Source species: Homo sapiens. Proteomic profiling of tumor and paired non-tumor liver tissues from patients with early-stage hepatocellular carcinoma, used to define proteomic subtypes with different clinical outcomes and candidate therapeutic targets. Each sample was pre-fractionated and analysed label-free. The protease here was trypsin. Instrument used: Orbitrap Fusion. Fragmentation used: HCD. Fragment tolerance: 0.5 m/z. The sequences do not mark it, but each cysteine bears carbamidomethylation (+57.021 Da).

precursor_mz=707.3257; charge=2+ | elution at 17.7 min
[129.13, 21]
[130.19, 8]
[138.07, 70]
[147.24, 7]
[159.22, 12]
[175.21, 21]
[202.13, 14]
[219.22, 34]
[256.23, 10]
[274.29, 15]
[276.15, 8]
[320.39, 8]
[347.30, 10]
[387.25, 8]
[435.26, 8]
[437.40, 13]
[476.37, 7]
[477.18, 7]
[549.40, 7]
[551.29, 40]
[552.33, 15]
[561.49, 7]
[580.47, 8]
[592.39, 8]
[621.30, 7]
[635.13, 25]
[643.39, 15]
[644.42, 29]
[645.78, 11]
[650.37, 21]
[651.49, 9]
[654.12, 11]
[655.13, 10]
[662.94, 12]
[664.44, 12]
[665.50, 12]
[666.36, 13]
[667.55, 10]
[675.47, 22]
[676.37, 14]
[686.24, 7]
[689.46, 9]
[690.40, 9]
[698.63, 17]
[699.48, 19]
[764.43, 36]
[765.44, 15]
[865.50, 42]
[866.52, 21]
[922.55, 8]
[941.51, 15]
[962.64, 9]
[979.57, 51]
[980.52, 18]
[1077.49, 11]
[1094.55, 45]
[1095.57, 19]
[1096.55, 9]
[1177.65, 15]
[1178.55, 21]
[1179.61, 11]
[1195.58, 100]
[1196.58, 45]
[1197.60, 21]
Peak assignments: y1 175.21, b2 219.22, y2-H2O 256.23, y2 274.29, b4 435.26, y3 437.40, b5 549.40, y4 551.29, y4 13C 552.33, y5 650.37, y5 13C 651.49, precursor-H2O^2+ 698.63, y6 764.43, y6 13C 765.44, y7 865.50, y7 13C 866.52, y8 979.57, y8 13C 980.52, y9 1094.55, y9 13C 1095.57, y10-H2O 1177.65, y10-NH3 1178.55, y10-NH3 13C 1179.61, y10 1195.58, y10 13C 1196.58
ID: AM[Oxidation]TDNTNVNYVR
Confidence: near certain
Lower-ranked matches: n/a
Modifications: oxidation on M2 | Elemental formula: C57H92N18O22S | Calculated monoisotopic mass: 1412.6354 Da | Intensity explained: 55% | Peptide ends: one end was not made by the enzyme | Order not fixed by the main ion series: A1-M2